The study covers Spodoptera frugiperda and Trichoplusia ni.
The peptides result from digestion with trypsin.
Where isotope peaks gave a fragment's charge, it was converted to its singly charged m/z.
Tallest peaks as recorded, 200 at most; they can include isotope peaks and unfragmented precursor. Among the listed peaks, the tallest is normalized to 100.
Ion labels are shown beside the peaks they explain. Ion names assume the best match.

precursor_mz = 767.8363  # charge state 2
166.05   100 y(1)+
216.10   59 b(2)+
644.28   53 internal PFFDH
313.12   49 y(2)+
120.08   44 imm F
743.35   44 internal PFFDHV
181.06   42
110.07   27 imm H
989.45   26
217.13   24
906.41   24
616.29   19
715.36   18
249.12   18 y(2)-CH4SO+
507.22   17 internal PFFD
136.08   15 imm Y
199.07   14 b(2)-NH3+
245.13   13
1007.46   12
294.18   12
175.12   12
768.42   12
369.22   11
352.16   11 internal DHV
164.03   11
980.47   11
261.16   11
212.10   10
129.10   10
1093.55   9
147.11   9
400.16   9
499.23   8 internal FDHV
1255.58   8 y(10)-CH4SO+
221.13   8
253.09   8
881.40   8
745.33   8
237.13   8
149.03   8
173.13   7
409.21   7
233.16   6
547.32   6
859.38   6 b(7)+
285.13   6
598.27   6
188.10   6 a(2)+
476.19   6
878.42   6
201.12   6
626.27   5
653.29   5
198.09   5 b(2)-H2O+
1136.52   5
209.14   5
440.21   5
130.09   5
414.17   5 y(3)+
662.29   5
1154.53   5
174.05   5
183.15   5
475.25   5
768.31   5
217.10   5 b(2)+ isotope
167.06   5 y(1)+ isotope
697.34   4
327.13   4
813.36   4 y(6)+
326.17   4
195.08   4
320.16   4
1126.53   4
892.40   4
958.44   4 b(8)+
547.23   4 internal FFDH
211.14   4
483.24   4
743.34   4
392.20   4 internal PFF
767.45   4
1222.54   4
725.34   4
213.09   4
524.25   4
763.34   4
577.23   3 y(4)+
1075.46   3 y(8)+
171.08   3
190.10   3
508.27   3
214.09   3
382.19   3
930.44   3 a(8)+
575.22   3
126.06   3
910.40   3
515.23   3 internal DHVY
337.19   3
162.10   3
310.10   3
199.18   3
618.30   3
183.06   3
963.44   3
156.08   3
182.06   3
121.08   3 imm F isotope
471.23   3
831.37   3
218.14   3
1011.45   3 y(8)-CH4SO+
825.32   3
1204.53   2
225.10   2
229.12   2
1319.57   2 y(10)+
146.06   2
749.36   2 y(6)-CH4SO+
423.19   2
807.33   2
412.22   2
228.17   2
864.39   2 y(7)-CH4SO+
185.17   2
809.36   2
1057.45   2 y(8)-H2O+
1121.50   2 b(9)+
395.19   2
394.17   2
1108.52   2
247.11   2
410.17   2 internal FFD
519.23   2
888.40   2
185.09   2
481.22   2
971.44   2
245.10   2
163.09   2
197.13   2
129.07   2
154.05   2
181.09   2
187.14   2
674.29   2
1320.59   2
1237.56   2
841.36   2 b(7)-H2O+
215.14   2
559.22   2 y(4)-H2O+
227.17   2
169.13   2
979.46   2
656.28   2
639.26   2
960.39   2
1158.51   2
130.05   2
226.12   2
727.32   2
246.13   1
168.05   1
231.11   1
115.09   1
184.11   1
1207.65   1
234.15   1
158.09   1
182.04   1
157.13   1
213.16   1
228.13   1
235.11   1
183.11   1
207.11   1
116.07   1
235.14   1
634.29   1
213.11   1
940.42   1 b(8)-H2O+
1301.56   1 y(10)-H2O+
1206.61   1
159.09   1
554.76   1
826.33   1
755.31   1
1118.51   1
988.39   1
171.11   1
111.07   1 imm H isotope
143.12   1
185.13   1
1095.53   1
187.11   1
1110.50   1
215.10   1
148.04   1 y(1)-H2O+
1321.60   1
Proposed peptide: SQPFFDHVYTFM(ox)
Certainty: 0.99
Modified residues: oxidation on M12
Elemental formula: C73H95N15O20S
Precursor mass error: -1.2 ppm
Intensity explained: 44%
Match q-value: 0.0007
Measured neutral mass: 1533.658 Da
Residues whose order the peaks leave open: S1-Q2, P3-F4, F5-D6